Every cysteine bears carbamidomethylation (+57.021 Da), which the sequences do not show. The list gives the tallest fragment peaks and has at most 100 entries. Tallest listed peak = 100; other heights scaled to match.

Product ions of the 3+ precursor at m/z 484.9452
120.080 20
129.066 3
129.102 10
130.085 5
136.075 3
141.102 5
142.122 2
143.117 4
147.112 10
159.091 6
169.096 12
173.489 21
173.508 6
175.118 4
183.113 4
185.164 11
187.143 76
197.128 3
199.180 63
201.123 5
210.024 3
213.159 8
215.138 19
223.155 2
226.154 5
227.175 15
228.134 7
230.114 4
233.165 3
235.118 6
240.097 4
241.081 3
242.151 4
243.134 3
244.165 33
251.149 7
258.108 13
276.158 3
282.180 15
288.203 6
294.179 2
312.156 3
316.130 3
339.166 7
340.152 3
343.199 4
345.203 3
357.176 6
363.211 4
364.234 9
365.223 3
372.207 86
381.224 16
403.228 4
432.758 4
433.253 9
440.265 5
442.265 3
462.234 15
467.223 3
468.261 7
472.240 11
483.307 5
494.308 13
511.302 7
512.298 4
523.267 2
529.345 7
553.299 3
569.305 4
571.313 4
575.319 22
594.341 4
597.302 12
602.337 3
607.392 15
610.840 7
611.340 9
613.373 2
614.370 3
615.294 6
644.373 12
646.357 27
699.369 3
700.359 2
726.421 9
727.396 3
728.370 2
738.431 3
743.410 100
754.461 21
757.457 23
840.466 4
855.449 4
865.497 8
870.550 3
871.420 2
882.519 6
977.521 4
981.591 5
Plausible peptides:
- TLQEVQFLLHPK, 99%
Explained intensity: 34% | Bonds covered: 10 of 11 | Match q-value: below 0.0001 | Source protein: Protein mono-ADP-ribosyltransferase PARP14 (Parp14, Q2EMV9) | Residues: 1175-1186 | Species: Mus musculus | Observed mass: 1451.814 Da | Stretches of unproven order: T1-L2
Ions assigned: 147.112 is y1; 244.165 is y2; 381.224 is y3; 494.308 is y4; 607.392 is y5; 754.461 is y6; 882.519 is y7; 981.591 is y8; 215.138 is b2; 343.199 is b3; 472.240 is b4; 571.313 is b5; 699.369 is b6; 129.102 is y1-H2O; 130.085 is y1-NH3; 226.154 is y2-H2O; 363.211 is y3-H2O; 865.497 is y7-NH3; 433.253 is y7-NH3 2+; 610.840 is y10-H2O 2+; 611.340 is y10-NH3 2+; 197.128 is b2-H2O; 553.299 is b5-H2O; 187.143 is a2; 339.166 is internal QEV-H2O; 357.176 is internal QEV; 364.234 is internal LLH; 511.302 is internal FLLH; 120.080 is F immonium

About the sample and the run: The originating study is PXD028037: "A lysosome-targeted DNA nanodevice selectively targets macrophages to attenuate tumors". The sample analysed here came from Mus musculus. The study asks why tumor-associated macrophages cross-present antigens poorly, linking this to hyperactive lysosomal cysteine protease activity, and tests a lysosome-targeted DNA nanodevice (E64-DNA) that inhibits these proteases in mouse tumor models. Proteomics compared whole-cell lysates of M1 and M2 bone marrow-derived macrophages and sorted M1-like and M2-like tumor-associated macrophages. The digesting enzyme was trypsin. Peptides were fragmented with HCD and the spectra were recorded on Orbitrap Fusion Lumos.